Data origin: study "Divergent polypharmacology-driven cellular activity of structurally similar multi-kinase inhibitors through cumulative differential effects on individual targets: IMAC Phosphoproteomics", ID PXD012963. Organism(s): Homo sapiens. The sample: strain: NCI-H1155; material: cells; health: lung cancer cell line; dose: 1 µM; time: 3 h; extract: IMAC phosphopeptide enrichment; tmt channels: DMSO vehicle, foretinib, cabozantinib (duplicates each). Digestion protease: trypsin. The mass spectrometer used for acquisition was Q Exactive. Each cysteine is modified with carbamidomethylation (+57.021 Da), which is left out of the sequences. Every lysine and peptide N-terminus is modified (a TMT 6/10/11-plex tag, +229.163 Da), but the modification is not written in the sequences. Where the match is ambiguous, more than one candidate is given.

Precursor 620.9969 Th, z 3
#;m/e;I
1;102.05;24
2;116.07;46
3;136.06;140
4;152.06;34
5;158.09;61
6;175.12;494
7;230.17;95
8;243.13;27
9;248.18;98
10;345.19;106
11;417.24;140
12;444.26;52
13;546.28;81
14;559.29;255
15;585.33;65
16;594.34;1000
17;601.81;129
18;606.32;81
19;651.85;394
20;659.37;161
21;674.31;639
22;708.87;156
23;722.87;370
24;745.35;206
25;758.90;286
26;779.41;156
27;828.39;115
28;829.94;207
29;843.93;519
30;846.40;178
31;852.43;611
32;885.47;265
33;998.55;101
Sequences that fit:
1. DVDDATLSRLELER, probability 0.99
Mods: only the fixed ones | Calculated mass: 1859.9792 Da | Precursor error: -5.5 ppm | Cleavages seen: 11 of 13 | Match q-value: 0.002 | Protein match: Peripherin (PRPH, P41219) | Taxon: Homo sapiens | Observed mass: 1859.969 Da | Residues whose order the peaks leave open: L7-R9
Fragment annotation:
y1 +R: 175.12
y3 +LE: 417.24
y4 +E: 546.28
y5 +L: 659.37
y10^2: 594.34
y11^2 +D: 651.85
y13^2 +VD: 758.90
b1 +D: 345.19
b2 +V: 444.26
b3 +D: 559.29
b4 +D: 674.31
b5 +A: 745.35
b6 +T: 846.40
b9^2 +LSR: 601.81
b11^2 +LE: 722.87
b12^2 +L: 779.41
b13^2 +E: 843.93
y1-17: 158.09
y7-17: 885.47
y8-17: 998.55
y10-18^2: 585.33
b6-18: 828.39
LE internal: 243.13
imm. E: 102.05
tag ion: 230.17